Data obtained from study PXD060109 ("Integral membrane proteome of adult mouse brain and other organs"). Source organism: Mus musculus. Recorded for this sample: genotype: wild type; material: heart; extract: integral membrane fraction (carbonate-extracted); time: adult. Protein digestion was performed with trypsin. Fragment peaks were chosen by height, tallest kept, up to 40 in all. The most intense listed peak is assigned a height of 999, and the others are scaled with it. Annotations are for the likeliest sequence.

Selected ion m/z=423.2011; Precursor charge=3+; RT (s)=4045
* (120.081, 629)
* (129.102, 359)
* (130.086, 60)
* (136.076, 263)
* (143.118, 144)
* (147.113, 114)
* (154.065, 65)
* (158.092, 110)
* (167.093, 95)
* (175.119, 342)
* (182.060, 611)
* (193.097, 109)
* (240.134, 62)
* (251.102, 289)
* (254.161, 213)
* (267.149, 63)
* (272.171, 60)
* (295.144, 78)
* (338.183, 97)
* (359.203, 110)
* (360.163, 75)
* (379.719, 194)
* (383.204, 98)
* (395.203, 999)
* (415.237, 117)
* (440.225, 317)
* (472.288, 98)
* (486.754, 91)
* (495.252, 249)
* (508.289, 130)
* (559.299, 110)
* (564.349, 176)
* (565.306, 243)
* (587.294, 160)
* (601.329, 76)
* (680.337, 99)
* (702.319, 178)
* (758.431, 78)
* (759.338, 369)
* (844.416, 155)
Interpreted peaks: 136.076 [immonium Y], 158.092 [y_1-17], 175.119 [y_1], 251.102 [a_2], 379.719 [y_5(2+)], 415.237 [y_6(2+)], 495.252 [y_7(2+)], 564.349 [y_4], 758.431 [y_5]
Candidate peptides:
- DYC(+57.02)AH(+57.02)YLIR - 90%
Formula: C56H82N16O16S; Theoretical neutral mass: 1266.5815 Da; Precursor error: -0.1 ppm; Share of listed intensity explained: 23%; Bond coverage: 5 of 8; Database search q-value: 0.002; From protein: NADH dehydrogenase [ubiquinone] 1 beta subcomplex subunit 7 (Ndufb7, Q9CR61); Location: 57-65; Species: Mus musculus; Neutral mass: 1266.581 Da